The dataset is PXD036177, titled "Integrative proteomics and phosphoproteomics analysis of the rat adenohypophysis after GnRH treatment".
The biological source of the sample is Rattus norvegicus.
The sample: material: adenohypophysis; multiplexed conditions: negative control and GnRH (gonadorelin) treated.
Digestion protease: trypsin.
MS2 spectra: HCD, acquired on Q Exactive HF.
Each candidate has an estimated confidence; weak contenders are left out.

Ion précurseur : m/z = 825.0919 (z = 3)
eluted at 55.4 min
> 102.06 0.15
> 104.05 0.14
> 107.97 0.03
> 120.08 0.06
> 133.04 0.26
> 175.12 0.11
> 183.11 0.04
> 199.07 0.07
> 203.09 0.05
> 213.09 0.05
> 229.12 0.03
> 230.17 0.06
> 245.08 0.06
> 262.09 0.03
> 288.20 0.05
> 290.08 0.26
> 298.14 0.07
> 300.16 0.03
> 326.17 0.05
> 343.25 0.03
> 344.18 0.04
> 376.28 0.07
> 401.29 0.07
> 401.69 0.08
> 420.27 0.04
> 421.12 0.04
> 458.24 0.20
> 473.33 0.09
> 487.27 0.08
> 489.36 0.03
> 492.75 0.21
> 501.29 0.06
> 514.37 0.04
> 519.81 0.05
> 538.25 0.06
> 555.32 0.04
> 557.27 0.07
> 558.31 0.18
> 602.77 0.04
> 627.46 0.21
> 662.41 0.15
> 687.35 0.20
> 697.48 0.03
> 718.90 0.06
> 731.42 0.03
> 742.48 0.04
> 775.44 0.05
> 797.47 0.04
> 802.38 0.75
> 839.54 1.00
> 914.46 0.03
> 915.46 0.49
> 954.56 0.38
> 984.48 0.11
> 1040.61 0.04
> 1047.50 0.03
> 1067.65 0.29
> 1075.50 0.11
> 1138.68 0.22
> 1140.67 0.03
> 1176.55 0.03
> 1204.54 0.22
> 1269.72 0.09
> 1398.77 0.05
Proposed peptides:
1. (tmt)-GEAAEDLC(cam)EMALDPDLLLLR, 99%
Theoretical neutral mass: 2472.2443 Da
Mass error: +3.9 ppm
Intensity explained: 75%
Bonds covered: 17 of 19
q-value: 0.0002
Neutral mass: 2472.254 Da
Residues whose order the peaks leave open: G1-A3
Interpreted peaks: imm E at 102.06; imm M at 104.05; imm C(cam) at 133.04; y(1) at 175.12; MA internal at 203.09; DP internal at 213.09; DL internal at 229.12; tag ion at 230.17; ED internal at 245.08; C(cam)E-CO internal at 262.09; y(2) at 288.20; C(cam)E internal at 290.08; ALD internal at 300.16; LDP internal at 326.17; y(3) at 401.29; y(7)++ at 420.27; C(cam)EM internal at 421.12; b(3) at 487.27; y(4) at 514.37; b(4) at 558.31; y(5) at 627.46; b(5) at 687.35; y(6) at 742.48; b(6) at 802.38; y(7) at 839.54; b(7) at 915.46; y(8) at 954.56; a(8) at 1047.50; y(9) at 1067.65; b(8) at 1075.50; y(10) at 1138.68; a(9) at 1176.55; b(9) at 1204.54; y(11) at 1269.72; y(12) at 1398.77